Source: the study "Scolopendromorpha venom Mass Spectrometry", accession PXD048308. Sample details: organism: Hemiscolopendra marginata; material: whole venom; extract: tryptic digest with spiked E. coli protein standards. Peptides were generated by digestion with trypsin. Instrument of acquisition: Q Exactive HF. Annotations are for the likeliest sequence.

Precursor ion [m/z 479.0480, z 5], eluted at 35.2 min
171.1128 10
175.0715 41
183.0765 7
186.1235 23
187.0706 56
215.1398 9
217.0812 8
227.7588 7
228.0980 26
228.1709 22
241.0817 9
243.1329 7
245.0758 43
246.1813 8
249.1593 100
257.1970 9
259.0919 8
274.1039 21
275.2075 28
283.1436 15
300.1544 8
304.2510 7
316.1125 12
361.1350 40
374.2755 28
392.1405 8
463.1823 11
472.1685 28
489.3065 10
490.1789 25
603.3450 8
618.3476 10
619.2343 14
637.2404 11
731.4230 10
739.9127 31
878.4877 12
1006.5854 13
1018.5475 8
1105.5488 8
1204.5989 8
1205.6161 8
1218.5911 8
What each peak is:
m/z 275.2075: y2 +KK
m/z 374.2755: y3 +V
m/z 489.3065: y4 +D
m/z 618.3476: y5 +E
m/z 731.4230: y6 +L
m/z 878.4877: y7 +F
m/z 1006.5854: y8 +K
m/z 739.9127: y13++
m/z 175.0715: b2 +SS
m/z 361.1350: b4 +AD
m/z 490.1789: b5 +E
m/z 637.2404: b6 +F
m/z 257.1970: y2-H2O
m/z 228.0980: b3-H2O
m/z 472.1685: b5-H2O
m/z 619.2343: b6-H2O
m/z 171.1128: LG internal
m/z 186.1235: GK internal
m/z 187.0706: AD internal
m/z 215.1398: LE-CO internal
m/z 217.0812: DE-CO internal
m/z 228.1709: VK internal
m/z 243.1329: LE internal
m/z 245.0758: DE internal
m/z 274.1039: SAD internal
m/z 300.1544: LGE internal
m/z 316.1125: ADE internal
m/z 463.1823: ADEF internal
Proposed peptides:
1. SSADEFYLGETGKKFLEDVKK (confidence 99%)
Calculated monoisotopic mass: 2390.2006 Da
Error: +1.3 ppm
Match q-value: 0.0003